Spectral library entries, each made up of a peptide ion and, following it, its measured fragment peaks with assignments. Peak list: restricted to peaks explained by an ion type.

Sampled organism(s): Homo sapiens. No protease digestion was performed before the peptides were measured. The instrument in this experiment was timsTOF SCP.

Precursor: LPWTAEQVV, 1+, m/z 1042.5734
* moz=284.142, height=869, ann=internal PW
* moz=329.149, height=577, ann=internal AEQ
* moz=367.181, height=967, ann=internal PWT-H2O
* moz=369.225, height=563, ann=a3
* moz=385.188, height=934, ann=internal PWT
* moz=397.222, height=1127, ann=b3
* moz=430.195, height=757, ann=internal TAEQ
* moz=456.224, height=708, ann=internal PWTA
* moz=474.249, height=531, ann=y4
* moz=498.271, height=2217, ann=b4
* moz=541.316, height=1832, ann=a5
* moz=545.294, height=713, ann=y5
* moz=551.302, height=1837, ann=b5-H2O
* moz=569.311, height=3105, ann=b5
* moz=585.267, height=1580, ann=internal PWTAE
* moz=670.355, height=2296, ann=a6
* moz=680.343, height=325, ann=b6-H2O
* moz=698.352, height=6338, ann=b6
* moz=713.326, height=3660, ann=internal PWTAEQ
* moz=798.417, height=1355, ann=a7
* moz=808.406, height=1186, ann=b7-H2O
* moz=815.397, height=406, ann=y7-NH3
* moz=826.411, height=10000, ann=b7
* moz=832.425, height=909, ann=y7
* moz=907.480, height=943, ann=b8-H2O
* moz=912.453, height=672, ann=y8-NH3
* moz=925.483, height=7700, ann=b8
* moz=929.477, height=2145, ann=y8
* moz=1024.561, height=1481, ann=parent-H2O
P(correct): 99%

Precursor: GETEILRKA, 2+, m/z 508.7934
* moz=374.253, height=148, ann=y3
* moz=417.163, height=128, ann=b4
* moz=487.337, height=431, ann=y4
* moz=600.421, height=520, ann=y5
* moz=729.464, height=415, ann=y6
* moz=830.514, height=1183, ann=y7
* moz=1016.581, height=10000, ann=parent
P(correct): 95%

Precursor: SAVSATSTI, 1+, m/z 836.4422
* moz=327.165, height=290, ann=b4-H2O
* moz=398.209, height=464, ann=b5-H2O
* moz=499.252, height=1218, ann=b6-H2O
* moz=517.265, height=1929, ann=b6
* moz=579.300, height=578, ann=y6
* moz=586.279, height=1021, ann=b7-H2O
* moz=604.296, height=1224, ann=b7
* moz=687.333, height=2153, ann=b8-H2O
* moz=705.346, height=1013, ann=b8
* moz=818.425, height=820, ann=parent-H2O
* moz=819.402, height=10000, ann=parent-NH3
P(correct): 99%

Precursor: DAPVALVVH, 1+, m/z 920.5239
* moz=237.133, height=371, ann=y2-H2O
* moz=255.146, height=511, ann=y2
* moz=381.251, height=2842, ann=internal PVAL
* moz=383.194, height=2213, ann=b4
* moz=436.219, height=728, ann=b5-H2O
* moz=454.233, height=10000, ann=b5
* moz=467.297, height=1903, ann=y4
* moz=480.317, height=1248, ann=internal PVALV
* moz=538.332, height=2583, ann=y5
* moz=539.318, height=1379, ann=a6
* moz=567.315, height=8452, ann=b6
* moz=579.391, height=1260, ann=internal PVALVV
* moz=638.389, height=917, ann=a7
* moz=648.366, height=317, ann=b7-H2O
* moz=666.384, height=8423, ann=b7
* moz=667.396, height=412, ann=b7+i
* moz=734.453, height=1327, ann=y7
* moz=737.451, height=631, ann=a8
* moz=747.440, height=296, ann=b8-H2O
* moz=765.453, height=1159, ann=b8
* moz=805.500, height=1074, ann=y8
* moz=903.509, height=665, ann=parent-NH3
P(correct): 99%